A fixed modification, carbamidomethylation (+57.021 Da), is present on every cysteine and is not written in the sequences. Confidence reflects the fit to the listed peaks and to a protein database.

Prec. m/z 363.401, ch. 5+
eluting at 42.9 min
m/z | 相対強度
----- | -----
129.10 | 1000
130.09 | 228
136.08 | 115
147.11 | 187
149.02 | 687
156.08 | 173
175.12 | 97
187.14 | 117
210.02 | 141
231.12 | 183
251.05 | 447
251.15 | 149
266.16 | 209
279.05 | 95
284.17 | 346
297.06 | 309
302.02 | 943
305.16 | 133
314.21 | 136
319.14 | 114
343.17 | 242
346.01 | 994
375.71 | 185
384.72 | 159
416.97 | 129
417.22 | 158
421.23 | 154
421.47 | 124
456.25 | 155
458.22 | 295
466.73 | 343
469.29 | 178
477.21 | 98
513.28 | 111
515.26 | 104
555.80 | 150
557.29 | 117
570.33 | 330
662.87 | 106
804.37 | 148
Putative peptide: IKSCTLARDPTTGKHK (probable, 90%)
Mods: only the fixed ones
Matched intensity: 31%
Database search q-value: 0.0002
Peak identities:
y1-H2O 129.10
y2 284.17
y5 570.33
y1-NH3 130.09
y2-H2O 266.16
y1 147.11
y7-H2O++ 375.71
y4 469.29
y7++ 384.72
y10++ 555.80
y12++ 662.87

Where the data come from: The study's record names Homo sapiens and Mus musculus. Proteolytic enzyme: trypsin. Measured on Q Exactive.